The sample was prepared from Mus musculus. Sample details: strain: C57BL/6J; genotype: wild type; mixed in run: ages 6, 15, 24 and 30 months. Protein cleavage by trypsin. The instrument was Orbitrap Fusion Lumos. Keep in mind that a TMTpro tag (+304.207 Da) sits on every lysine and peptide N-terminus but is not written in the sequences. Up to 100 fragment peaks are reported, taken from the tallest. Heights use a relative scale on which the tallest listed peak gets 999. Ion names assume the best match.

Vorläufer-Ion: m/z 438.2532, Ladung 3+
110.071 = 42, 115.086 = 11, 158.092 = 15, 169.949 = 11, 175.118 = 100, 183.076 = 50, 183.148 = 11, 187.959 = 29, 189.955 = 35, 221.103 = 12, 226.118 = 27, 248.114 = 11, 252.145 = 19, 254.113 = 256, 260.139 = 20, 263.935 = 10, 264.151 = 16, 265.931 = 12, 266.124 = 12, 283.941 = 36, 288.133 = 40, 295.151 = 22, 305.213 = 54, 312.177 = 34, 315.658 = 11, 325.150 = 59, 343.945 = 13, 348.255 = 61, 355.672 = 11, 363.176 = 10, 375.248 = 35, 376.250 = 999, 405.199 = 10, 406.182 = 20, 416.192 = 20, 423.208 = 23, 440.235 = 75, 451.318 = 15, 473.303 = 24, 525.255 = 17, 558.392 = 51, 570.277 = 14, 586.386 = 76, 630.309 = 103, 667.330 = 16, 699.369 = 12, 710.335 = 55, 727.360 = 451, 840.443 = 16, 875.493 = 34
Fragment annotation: 175.118 is y1 +R | 312.177 is y2 +H | 440.235 is y3 +Q | 630.309 is y4 +W[Trp->Kynurenin] | 315.658 is y4 2+ | 727.360 is y5 +P | 840.443 is y6 +L | 376.250 is b1 +A | 473.303 is b2 +P | 586.386 is b3 +L | 158.092 is y1-NH3 | 295.151 is y2-NH3 | 423.208 is y3-NH3 | 710.335 is y5-NH3 | 355.672 is y5-NH3 2+ | 348.255 is a1 | 558.392 is a3 | 260.139 is PW[Trp->Kynurenin]-CO internal | 266.124 is QH internal | 288.133 is PW[Trp->Kynurenin] internal | 416.192 is PW[Trp->Kynurenin]Q internal | 110.071 is H immonium | 305.213 is intact tag
What it could be: {"APLPW[Trp->Kynurenin]QHR": "fairly high, 90%"}
Elemental formula: C54[13C]7H94N16[15N]2O14 | Species: Mus musculus | Order not fixed by the main ion series: none